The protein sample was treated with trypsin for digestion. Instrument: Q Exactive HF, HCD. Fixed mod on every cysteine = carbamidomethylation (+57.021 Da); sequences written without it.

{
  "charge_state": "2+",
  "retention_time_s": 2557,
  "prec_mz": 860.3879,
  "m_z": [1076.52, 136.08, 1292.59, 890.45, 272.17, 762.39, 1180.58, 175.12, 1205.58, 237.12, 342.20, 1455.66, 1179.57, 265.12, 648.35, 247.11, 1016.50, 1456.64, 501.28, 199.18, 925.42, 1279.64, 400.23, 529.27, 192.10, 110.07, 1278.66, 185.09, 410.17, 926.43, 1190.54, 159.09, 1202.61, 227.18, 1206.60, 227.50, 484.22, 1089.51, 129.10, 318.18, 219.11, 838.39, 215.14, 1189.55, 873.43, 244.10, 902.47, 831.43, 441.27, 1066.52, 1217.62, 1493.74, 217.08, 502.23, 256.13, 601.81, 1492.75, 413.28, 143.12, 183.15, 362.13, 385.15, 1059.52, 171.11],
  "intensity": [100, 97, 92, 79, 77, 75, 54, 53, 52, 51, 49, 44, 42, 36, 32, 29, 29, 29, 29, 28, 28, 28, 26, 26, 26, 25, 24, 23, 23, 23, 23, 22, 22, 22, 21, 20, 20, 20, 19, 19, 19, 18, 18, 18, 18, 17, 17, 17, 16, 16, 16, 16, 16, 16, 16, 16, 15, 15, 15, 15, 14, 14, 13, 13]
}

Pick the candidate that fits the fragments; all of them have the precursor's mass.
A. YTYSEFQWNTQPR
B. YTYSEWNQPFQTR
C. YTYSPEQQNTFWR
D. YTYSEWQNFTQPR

It is D, YTYSEWQNFTQPR. b and y ion matches: 9 for A, 8 for B, 5 for C and 12 for D.

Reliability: 99%
Peak assignments: 1076.52 (y(8)+); 136.08 (imm(Y)); 1292.59 (y(10)+); 890.45 (y(7)+); 272.17 (y(2)+); 762.39 (y(6)+); 175.12 (y(1)+); 1205.58 (y(9)+); 237.12 (a(2)+); 1455.66 (y(11)+); 265.12 (b(2)+); 648.35 (y(5)+); 247.11 (b(2)-H2O+); 501.28 (y(4)+); 400.23 (y(3)+); 410.17 (b(3)-H2O+); 159.09 (imm(W)); 873.43 (y(7)-NH3+); 217.08 (int SE)